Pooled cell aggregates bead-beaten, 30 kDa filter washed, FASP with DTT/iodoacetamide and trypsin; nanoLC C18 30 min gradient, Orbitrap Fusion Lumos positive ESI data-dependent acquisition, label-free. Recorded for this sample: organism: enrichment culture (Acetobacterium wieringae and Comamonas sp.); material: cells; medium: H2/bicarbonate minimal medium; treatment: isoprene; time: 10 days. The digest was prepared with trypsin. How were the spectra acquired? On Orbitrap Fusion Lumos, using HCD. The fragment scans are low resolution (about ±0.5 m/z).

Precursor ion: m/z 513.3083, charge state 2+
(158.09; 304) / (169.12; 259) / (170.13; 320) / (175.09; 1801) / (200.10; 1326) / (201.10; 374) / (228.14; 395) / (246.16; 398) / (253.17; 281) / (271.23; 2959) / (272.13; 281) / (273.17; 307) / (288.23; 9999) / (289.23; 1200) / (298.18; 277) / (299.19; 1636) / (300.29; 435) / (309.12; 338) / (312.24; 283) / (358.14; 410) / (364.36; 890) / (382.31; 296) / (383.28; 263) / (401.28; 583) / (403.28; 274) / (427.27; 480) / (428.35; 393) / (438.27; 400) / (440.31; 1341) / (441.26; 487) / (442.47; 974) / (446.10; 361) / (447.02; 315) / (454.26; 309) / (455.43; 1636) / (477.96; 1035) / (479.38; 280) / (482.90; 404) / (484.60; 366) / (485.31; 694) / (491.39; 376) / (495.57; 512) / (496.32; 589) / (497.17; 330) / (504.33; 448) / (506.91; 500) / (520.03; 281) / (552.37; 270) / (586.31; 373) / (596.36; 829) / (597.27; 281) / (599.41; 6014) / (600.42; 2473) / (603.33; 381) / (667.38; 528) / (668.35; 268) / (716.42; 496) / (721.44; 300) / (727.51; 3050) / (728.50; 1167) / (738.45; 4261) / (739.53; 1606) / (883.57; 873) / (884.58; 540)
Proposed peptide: AAGVKPVDIR
Match confidence: very high, 99%
Modified residues: none | Monoisotopic mass: 1024.6029 Da | Bonds covered: 8 of 9 | Observed mass: 1024.602 Da | Order taken from the database: P6-V7
Assignments: 158.09 -> y1-NH3; 175.09 -> y1; 200.10 -> b3; 271.23 -> a4 or y2-NH3; 288.23 -> y2; 299.19 -> b4; 364.36 -> y6²⁺; 403.28 -> y3; 427.27 -> b5; 442.47 -> y8²⁺; 477.96 -> y9²⁺; 485.31 -> y4-NH3; 496.32 -> a6; 599.41 -> y5; 600.42 -> y5 M+1; 721.44 -> b8-NH3; 727.51 -> y6; 728.50 -> y6 M+1; 738.45 -> b8; 739.53 -> b8 M+1; 883.57 -> y8; 884.58 -> y8 M+1